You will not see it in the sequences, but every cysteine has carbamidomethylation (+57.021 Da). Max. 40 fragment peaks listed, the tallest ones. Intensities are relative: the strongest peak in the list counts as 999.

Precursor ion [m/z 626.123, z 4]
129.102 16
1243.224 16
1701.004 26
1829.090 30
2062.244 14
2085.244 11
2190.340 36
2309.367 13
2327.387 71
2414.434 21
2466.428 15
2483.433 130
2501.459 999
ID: SSHKTFRIKRFLAKKQKQNR
Estimated confidence: 90%
PTMs: none | Molecular formula: C111H189N39O27 | Calculated mass: 2500.4615 Da | Explained intensity: 81% | Cleavages seen: 6 of 19 | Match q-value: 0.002 | Protein match: Large ribosomal subunit protein eL39 (RPL39, P62891) | Protein positions: 2-21 | Stretches of unproven order: S2-H3, T5-K14, Q16-K17, Q18-R20
Labelled peaks:
m/z 2501.459: prec
m/z 2190.340: y17
m/z 1829.090: b15
m/z 1701.004: b14
m/z 2414.434: y19
m/z 2062.244: y16
m/z 2085.244: b17

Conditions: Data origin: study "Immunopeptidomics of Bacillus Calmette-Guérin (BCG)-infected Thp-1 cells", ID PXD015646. The study looks for mycobacterial peptides presented by HLA molecules on THP-1 macrophages infected with BCG, to find new tuberculosis vaccine antigens. HLA class I (W6/32) peptides were eluted from infected cells under several conditions (live or heat-killed BCG, with or without IFN-gamma plus anti-IL10, harvested at 1 or 7 days). Each sample was split into two HPLC fraction pools. Conditions of this sample: organism: Homo sapiens infected with Mycobacterium bovis BCG; strain: THP-1; material: macrophage-like cells (PMA-differentiated); treatment: infection with BCG-GFP; extract: HLA class I-bound peptides (W6/32 immunoprecipitation); fraction: pooled even HPLC fractions. Digestion: none; peptides measured without protease treatment. The data come from Orbitrap Fusion Lumos.